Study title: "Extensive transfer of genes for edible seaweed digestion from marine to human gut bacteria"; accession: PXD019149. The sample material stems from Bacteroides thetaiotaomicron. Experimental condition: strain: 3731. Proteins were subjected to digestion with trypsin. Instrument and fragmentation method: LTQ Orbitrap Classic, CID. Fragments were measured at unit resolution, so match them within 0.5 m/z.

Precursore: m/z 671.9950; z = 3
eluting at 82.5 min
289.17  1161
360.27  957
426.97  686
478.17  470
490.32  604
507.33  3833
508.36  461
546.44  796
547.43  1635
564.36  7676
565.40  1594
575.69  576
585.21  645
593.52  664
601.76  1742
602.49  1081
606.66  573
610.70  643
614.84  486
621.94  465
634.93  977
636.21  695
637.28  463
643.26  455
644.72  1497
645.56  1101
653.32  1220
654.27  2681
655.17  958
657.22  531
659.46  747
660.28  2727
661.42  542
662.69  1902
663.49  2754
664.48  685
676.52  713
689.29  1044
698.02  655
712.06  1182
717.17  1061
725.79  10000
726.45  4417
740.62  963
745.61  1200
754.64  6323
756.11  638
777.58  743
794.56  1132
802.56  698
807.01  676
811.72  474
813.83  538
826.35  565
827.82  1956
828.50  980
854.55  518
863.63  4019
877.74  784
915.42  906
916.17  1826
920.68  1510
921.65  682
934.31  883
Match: YADKNVEEISAMVGFANR - 99%
Formula: C87H136N24O29S; Matched intensity: 53%; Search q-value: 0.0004; From protein: AraC family transcriptional regulator (BatF92_31980, A0A0P0F2J8); Location: 110-127; Taxon: Bacteroides thetaiotaomicron; Observed mass: 2012.963 Da
Assignments: 725.79 b_13++ | 564.36 y_5 | 754.64 b_14++ | 863.63 b_16++ | 507.33 y_4 | 663.49 y_6 | 827.82 b_15++ | 662.69 y_12++ | 565.40 y_5 isotope | 920.68 b_17++ | 745.61 b_14-H2O++ | 712.06 y_13++ | 289.17 y_2 | 794.56 y_7 | 360.27 y_3 | 676.52 b_12++ | 664.48 y_6 isotope | 490.32 y_4-NH3 | 478.17 b_4 | 508.36 y_4 isotope